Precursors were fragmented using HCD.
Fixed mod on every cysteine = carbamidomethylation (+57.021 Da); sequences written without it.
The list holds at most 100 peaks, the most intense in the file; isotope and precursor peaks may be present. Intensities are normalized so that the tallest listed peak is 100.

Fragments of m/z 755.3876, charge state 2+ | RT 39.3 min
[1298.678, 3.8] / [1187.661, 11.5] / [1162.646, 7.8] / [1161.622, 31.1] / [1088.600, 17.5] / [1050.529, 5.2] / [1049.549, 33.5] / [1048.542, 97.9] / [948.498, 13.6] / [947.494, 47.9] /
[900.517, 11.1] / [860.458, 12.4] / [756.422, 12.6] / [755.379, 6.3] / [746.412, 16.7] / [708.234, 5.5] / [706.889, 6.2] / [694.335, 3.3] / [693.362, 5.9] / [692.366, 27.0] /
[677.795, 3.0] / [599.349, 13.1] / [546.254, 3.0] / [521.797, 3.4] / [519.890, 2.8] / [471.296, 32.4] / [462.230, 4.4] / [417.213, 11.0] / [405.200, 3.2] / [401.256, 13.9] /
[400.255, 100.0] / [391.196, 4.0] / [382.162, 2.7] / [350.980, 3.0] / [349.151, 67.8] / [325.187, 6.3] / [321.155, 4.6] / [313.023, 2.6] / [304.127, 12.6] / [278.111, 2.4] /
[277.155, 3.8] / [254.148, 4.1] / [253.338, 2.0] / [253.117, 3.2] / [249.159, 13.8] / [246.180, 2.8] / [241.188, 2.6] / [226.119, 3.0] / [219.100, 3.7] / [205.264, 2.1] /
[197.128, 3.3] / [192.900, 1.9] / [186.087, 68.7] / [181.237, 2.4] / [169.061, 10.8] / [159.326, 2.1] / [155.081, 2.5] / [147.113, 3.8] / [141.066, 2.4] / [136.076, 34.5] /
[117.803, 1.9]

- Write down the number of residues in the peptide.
  Number of residues: 14.

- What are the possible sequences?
  ANYLTSNFQAPGVK
Confidence: confident

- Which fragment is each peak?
  y4 = 400.255 | y10 = 1048.542 | b2 = 186.087 | b3 = 349.151 | y9 = 947.494 | imm. Y = 136.076 | y10 13C = 1049.549 | y5 = 471.296 | y11 = 1161.622 | y7 = 746.412 | y4 13C = 401.256 | int YL-CO = 249.159 | y9 13C = 948.498 | y6 = 599.349 | y8 = 860.458 | b2-NH3 = 169.061 | int APGV = 325.187 | a3 = 321.155 | b4 = 462.230 | int PGV = 254.148 | int NYL = 391.196 | int YL = 277.155 | y1 = 147.113 | b5-NH3 = 546.254 | int APG = 226.119 | y2 = 246.180 | int PG = 155.081 | int NY = 278.111

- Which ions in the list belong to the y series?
  y1, y2, y4, y5, y6, y7, y8, y9, y10 and y11.